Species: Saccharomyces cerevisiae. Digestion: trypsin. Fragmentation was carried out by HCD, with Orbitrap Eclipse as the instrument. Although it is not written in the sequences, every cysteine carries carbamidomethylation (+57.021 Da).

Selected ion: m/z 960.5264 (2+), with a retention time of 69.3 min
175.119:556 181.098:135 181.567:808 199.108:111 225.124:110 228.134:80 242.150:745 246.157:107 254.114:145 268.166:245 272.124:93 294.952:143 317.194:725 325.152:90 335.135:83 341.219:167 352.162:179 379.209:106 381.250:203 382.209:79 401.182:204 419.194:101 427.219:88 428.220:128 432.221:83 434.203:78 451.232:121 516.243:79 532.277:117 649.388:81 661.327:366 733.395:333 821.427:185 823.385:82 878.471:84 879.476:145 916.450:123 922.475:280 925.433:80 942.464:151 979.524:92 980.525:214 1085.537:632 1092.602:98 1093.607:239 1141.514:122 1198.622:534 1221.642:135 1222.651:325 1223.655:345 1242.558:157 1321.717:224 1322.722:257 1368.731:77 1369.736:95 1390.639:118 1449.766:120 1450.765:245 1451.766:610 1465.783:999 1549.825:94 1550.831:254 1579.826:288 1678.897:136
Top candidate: LQVNPK[+42.0106]LYTSNLQGFR (prob. 0.99)
Elemental formula: C87H138N24O25
Mass error: +6.1 ppm
Backbone bonds with an ion: 10 of 15
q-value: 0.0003
Measured neutral mass: 1919.038 Da
Order not fixed by the main ion series: L1-Q2, S10-Q13, G14-F15
Identified fragments:
175.119: y1
225.124: b2-NH3
242.150: b2
341.219: b3
379.209: y3
381.250: int. PK[+42.0106]L
382.209: int. NPK[+42.0106]
733.395: y12²⁺
821.427: y7
922.475: y8
1085.537: y9
1198.622: y10
1368.731: y11
1369.736: y11 M+1
1465.783: y12
1579.826: y13
1678.897: y14